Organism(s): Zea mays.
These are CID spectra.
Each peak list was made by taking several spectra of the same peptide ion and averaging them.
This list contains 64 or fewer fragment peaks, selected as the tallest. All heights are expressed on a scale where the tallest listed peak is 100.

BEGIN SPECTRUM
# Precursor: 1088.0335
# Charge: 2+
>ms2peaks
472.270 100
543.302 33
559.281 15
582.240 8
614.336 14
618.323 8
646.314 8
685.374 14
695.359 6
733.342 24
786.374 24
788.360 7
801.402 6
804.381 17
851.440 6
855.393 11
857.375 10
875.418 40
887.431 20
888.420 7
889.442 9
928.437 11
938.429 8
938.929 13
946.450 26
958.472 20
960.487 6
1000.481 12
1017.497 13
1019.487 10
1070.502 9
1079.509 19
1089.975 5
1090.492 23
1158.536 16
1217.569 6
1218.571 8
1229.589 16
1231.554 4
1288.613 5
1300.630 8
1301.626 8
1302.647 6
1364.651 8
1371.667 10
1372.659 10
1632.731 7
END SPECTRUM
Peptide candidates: {"VTVVC[+57.0215]SSAAAAAEASDAAAPVEK": "99%"}
PTMs: carbamidomethylation on C5 | Formula: C90H151N25O35S | Matched intensity: 80% | Bonds covered: 14 of 22 | Order taken from the database: V1-V3, V4-C5, A12-E13, S15-D16, P20-K23
Fragment assignments: 472.27 is y4, 543.30 is y5, 559.28 is b5, 614.34 is y6, 618.32 is a6, 646.31 is b6, 685.37 is y7, 733.34 is b7, 786.37 is b8-H2O, 804.38 is b8, 875.42 is b9, 887.43 is y9, 888.42 is y9 isotope, 928.44 is b10-H2O, 938.43 is y20++, 938.93 is y20++ isotope, 946.45 is b10, 958.47 is y10, 1017.50 is b11, 1070.50 is b12-H2O, 1079.51 is p-NH3++, 1158.54 is y12, 1217.57 is b13, 1218.57 is b13 isotope, 1229.59 is y13, 1288.61 is b14, 1300.63 is y14, 1301.63 is y14 isotope, 1302.65 is y14 2nd isotope, 1371.67 is y15, 1372.66 is y15 isotope, 1632.73 is b18